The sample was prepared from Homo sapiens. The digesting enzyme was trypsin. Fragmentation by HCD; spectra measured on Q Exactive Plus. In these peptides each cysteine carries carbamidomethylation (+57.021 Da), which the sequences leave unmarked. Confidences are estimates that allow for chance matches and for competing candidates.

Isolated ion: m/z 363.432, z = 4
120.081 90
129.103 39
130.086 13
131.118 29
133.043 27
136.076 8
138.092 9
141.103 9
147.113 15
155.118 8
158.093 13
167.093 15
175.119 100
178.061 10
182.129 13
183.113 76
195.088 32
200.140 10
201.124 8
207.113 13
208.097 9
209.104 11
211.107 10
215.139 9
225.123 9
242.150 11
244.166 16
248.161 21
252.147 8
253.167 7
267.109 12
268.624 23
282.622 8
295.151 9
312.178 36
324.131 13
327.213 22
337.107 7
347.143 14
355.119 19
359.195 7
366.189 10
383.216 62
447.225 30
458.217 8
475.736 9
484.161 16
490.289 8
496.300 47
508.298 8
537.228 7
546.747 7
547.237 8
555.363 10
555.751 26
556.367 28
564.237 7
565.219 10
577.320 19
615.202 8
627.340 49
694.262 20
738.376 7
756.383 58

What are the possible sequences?
LQVCGHEMLAHR
Confidence: 99%

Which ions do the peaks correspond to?
175.119 -> y1 | 383.216 -> y3 | 756.383 -> y6 | 627.340 -> y5 | 496.300 -> y4 | 312.178 -> y2 | 447.225 -> y7++ | 133.043 -> imm(C(cam)) | 555.751 -> y9++ | 355.119 -> internal CGH | 484.161 -> internal CGHE | 324.131 -> internal GHE | 158.093 -> y1-NH3 | 242.150 -> b2 | 366.189 -> y3-NH3 | 475.736 -> y8++ | 295.151 -> y2-NH3 | 225.123 -> b2-NH3 | 547.237 -> y9-NH3++ | 738.376 -> y6-H2O | 546.747 -> y9-H2O++

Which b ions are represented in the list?
b2.

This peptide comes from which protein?
Influenza virus NS1A-binding protein (IVNS1ABP, Q9Y6Y0), residues 36 to 47.

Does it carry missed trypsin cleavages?
No missed cleavages.

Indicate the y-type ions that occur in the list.
y1, y2, y3, y4, y5, y6, y7, y8 and y9.